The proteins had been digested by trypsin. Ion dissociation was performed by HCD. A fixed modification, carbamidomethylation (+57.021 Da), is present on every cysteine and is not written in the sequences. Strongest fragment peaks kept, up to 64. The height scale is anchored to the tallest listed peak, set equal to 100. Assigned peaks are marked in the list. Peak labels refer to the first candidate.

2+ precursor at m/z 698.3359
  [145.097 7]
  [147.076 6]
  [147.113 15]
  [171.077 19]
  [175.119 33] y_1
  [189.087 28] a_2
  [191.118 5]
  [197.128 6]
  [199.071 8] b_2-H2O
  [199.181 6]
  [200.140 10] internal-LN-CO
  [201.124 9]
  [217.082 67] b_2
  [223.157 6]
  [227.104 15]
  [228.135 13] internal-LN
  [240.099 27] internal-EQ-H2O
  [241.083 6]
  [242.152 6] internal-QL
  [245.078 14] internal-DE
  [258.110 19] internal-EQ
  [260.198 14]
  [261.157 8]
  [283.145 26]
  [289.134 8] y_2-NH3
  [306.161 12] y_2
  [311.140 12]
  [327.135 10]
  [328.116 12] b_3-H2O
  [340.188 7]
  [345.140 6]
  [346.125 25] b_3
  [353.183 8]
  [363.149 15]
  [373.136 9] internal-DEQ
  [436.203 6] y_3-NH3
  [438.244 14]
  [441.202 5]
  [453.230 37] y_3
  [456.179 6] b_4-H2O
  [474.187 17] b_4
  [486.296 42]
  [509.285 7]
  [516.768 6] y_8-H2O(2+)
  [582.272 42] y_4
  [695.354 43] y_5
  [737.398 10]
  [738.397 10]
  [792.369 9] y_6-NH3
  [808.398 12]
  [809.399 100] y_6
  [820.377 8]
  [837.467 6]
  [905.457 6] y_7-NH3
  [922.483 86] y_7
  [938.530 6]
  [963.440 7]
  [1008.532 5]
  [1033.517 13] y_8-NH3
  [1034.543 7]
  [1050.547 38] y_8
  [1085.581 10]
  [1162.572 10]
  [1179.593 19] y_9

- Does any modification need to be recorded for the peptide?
  No, none.

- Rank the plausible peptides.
  - TDEQLNLEFMR - 0.99